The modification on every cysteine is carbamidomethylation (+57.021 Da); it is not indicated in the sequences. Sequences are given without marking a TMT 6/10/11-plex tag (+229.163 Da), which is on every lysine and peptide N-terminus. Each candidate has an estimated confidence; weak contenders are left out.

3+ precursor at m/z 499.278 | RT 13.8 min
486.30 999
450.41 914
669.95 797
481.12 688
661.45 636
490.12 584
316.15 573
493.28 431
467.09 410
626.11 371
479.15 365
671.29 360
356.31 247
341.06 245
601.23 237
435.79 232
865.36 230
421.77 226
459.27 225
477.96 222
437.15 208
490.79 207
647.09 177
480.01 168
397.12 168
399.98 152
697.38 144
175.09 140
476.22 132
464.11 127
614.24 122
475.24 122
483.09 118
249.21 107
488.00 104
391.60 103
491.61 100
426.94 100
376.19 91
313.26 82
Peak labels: y_1 at 175.09; y_5^2+ at 249.21; y_7 at 697.38; y_9 at 865.36; b_3 at 475.24; b_4^2+ at 316.15; b_7^2+ at 435.79; b_11^2+ at 626.11; b_12^2+ at 661.45; y_5-H2O at 479.15; b_7-H2O^2+ at 426.94; prec-H2O^3+ at 493.28
Proposed peptide: SASRPAAEPPGAR
P(correct): 0.99
Not ruled out: none close
Elemental formula: C60[13C]4H107N20[15N]O20; Calculated monoisotopic mass: 1494.8106 Da; Intensity explained: 30%; Backbone bonds with an ion: 7 of 12; Protein match: Protein FAM171A2 (Fam171a2, A2A699); Position in protein: 421-433; Taxon: Mus musculus

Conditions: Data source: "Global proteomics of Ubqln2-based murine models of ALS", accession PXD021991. The study covers Homo sapiens and Mus musculus. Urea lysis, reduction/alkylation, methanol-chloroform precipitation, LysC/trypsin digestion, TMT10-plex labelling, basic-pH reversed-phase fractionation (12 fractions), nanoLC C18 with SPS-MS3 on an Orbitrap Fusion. Sample conditions: material: hippocampus; tmt channels: Ubqln2 knockout and wild type littermates mixed; method: TMT10-plex SPS-MS3, Orbitrap Fusion; fraction: 8. Proteins were proteolysed with trypsin. The technique used to fragment the peptides was CID. Fragment tolerance: 0.5 m/z.